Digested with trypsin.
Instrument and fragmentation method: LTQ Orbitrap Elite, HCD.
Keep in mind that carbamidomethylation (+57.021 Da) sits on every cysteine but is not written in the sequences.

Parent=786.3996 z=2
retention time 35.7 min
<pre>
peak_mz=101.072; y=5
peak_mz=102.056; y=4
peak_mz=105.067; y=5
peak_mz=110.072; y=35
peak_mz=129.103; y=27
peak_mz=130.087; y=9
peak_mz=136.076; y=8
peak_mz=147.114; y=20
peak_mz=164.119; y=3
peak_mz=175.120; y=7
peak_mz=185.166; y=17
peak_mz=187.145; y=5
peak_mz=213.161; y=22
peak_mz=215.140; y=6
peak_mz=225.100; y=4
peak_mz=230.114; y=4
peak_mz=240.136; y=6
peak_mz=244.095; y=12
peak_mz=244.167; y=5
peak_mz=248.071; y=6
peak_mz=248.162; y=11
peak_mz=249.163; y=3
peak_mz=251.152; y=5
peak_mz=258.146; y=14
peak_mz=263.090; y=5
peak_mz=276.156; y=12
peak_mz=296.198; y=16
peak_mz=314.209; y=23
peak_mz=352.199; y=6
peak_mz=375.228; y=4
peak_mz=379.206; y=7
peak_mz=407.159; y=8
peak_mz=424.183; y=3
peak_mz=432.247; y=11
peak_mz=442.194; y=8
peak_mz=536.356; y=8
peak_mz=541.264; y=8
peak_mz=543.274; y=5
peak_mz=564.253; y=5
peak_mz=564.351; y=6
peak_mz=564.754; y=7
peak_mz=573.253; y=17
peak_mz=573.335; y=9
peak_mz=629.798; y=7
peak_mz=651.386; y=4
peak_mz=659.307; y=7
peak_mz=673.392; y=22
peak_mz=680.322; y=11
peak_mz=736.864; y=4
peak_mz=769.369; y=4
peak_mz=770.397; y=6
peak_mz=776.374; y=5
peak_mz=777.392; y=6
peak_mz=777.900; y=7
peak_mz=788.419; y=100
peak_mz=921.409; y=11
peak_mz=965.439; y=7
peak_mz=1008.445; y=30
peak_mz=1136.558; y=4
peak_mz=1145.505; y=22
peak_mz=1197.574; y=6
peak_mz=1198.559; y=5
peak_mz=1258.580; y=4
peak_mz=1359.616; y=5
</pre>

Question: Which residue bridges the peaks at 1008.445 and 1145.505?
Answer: Observed 137.060, residue mass 137.059, matched to histidine (H).

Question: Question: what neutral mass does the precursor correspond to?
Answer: 1570.785 Da, from (m/z − 1.00728) × 2.

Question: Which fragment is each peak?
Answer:
147.114  y1
276.156  y2
375.228  y3
432.247  y4
921.409  y8
1008.445  y9
1145.505  y10
573.253  y10++
1258.580  y11
629.798  y11++
680.322  y12++
736.864  y13++
213.161  b2
314.209  b3
564.351  b5
651.386  b6
1197.574  b11
129.103  y1-H2O
130.087  y1-NH3
258.146  y2-H2O
543.274  y5-NH3
564.253  y10-H2O++
296.198  b3-H2O
185.166  a2
536.356  a5
777.392  precursor-H2O++
187.145  internal LT-CO
215.140  internal LT
225.100  internal HS
248.071  internal SC
251.152  internal LH
352.199  internal TLH
101.072  imm Q
102.056  imm E
110.072  imm H
777.900  precursor-H2O++ isotope

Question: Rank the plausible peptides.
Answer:
- VLTLHSSCNQGVEK [99%]

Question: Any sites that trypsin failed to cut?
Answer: Count: 0.

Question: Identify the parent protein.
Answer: Phosphoenolpyruvate carboxykinase (ATP) (PCK1, O13434), residues 234 to 247 (not unique: other genes encoding it, 1).

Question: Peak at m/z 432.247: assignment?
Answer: The peak at m/z 432.247 is the ion y4, which here means the last 4 residues (GVEK), charge 1+.